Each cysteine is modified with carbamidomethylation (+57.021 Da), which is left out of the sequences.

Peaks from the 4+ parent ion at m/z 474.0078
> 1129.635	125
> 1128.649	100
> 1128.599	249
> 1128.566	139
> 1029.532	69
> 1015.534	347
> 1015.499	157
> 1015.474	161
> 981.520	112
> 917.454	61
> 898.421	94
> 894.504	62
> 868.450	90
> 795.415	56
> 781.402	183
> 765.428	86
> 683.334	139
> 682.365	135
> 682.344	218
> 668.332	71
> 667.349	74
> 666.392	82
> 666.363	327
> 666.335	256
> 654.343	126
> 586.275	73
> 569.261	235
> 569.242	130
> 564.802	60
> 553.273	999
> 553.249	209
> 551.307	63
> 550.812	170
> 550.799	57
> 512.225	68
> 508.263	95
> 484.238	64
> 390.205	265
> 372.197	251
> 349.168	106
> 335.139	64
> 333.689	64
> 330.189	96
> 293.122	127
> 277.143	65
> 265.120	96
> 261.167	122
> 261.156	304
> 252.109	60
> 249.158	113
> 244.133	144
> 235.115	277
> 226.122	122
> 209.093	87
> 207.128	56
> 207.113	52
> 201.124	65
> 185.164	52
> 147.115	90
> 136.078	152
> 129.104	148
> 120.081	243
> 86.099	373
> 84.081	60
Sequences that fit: {"FSLVPHNYGLVLYENK": "90%"}
Monoisotopic mass: 1891.9832 Da
Precursor mass error: +9.9 ppm
Intensity explained: 52%
Bonds covered: 9 of 15
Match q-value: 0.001
Taxon: Homo sapiens
Measured neutral mass: 1892.002 Da
Residues whose order the peaks leave open: F1-S2, L3-N7, Y8-G9
Peak identities: 147.115 (y_1) | 261.156 (y_2) | 390.205 (y_3) | 553.273 (y_4) | 277.143 (y_4^2) | 666.335 (y_5) | 765.428 (y_6) | 235.115 (b_2) | 795.415 (b_7) | 1015.499 (b_9) | 508.263 (b_9^2) | 1128.599 (b_10) | 564.802 (b_10^2) | 129.104 (y_1-H2O) | 244.133 (y_2-NH3) | 372.197 (y_3-H2O) | 330.189 (b_3-H2O) | 207.113 (a_2) | 335.139 (internal NYG) | 349.168 (internal PHN) | 682.344 (internal PHNYGL) | 84.081 (imm K-NH3) | 86.099 (imm L/I) | 120.081 (imm F) | 136.078 (imm Y)

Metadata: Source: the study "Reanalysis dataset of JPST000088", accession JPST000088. The analysed material came from Homo sapiens. Peptides were generated by digestion with trypsin. Acquired on TripleTOF 5600.